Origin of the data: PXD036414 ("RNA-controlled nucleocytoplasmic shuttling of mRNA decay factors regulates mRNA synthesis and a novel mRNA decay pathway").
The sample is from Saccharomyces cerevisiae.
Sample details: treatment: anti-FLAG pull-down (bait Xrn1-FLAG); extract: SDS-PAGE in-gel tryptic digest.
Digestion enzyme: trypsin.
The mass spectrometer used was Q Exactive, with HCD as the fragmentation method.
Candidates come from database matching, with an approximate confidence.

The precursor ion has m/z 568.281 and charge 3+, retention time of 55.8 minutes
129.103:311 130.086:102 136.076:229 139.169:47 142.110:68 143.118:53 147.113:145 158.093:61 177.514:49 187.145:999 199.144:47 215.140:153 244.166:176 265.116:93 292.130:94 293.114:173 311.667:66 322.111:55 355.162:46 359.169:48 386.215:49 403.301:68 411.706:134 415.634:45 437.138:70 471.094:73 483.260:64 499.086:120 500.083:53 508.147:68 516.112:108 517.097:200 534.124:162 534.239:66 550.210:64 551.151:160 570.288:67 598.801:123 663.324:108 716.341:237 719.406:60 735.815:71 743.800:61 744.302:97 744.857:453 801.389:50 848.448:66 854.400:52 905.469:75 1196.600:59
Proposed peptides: {"TIYEYQE[+57.0215]SNDKKK": "60%", "TIYE[+57.0215]YQESNDKKK": "5%"}
These differ only in where the modification sits.
What each peak is (best match): 187.145 is a(2), 744.857 is y(11) 2+, 129.103 is y(1)-H2O, 136.076 is immonium Y, 293.114 is internal YE, 215.140 is b(2), 147.113 is y(1), 598.801 is y(9) 2+, 663.324 is y(10) 2+, 130.086 is y(1)-NH3, 292.130 is internal YQ, 905.469 is y(7), 403.301 is y(3), 719.406 is y(6), 1196.600 is y(9), 801.389 is y(12) 2+